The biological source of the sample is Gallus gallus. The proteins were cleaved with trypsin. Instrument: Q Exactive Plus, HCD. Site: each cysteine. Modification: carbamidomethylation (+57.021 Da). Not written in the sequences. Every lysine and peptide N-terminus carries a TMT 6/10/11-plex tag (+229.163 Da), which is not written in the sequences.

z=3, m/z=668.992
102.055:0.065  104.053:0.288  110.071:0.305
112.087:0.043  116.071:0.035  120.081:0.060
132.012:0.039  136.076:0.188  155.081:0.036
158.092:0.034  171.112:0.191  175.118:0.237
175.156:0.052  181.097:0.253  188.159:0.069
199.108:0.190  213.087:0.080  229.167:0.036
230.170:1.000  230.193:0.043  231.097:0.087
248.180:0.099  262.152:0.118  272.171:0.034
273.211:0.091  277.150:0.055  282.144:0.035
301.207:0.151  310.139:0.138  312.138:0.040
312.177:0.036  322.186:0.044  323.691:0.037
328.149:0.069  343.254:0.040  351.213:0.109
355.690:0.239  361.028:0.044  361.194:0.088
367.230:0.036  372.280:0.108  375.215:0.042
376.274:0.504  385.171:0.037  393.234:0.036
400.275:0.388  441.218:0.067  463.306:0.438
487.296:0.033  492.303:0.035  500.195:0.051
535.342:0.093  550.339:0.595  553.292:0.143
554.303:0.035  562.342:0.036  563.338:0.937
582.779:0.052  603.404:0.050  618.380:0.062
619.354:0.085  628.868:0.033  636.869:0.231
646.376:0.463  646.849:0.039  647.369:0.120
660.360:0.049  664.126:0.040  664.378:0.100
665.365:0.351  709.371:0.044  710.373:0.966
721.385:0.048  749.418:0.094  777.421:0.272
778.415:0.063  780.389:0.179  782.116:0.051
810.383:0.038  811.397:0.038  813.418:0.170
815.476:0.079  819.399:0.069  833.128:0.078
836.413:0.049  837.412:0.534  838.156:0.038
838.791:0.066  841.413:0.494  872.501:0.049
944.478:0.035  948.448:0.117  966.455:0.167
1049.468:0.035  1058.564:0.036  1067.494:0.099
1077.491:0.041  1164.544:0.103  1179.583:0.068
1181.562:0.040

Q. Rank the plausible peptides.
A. AVYM[Oxidation]MPTEGDDSSK
Chance of being right: 99%
Also possible: n/a

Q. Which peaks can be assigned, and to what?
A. Imm-E = 102.055, Imm-M = 104.053, Imm-Y = 136.076, internal-PT-CO = 171.112, internal-PT-H2O = 181.097, internal-PT = 199.108, internal-TE-H2O = 213.087, cleaved tag = 230.170, internal-TE = 231.097, a1 = 273.211, b1 = 301.207, internal-PTE-H2O = 310.139, internal-PTE = 328.149, a2 = 372.280, y1 = 376.274, internal-PTEG = 385.171, b2 = 400.275, y2 = 463.306, internal-PTEGD = 500.195, a3 = 535.342, y3 = 550.339, b3 = 563.338, y9²⁺ = 582.779, b4-CH4SO = 646.376, y4 = 665.365, b4 = 710.373, y5 = 780.389, a5 = 813.418, y6-H2O = 819.399, y6 = 837.412, b5 = 841.413, y7-H2O = 948.448, y7 = 966.455, y8 = 1067.494, y9 = 1164.544

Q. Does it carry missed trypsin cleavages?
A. Count: 0.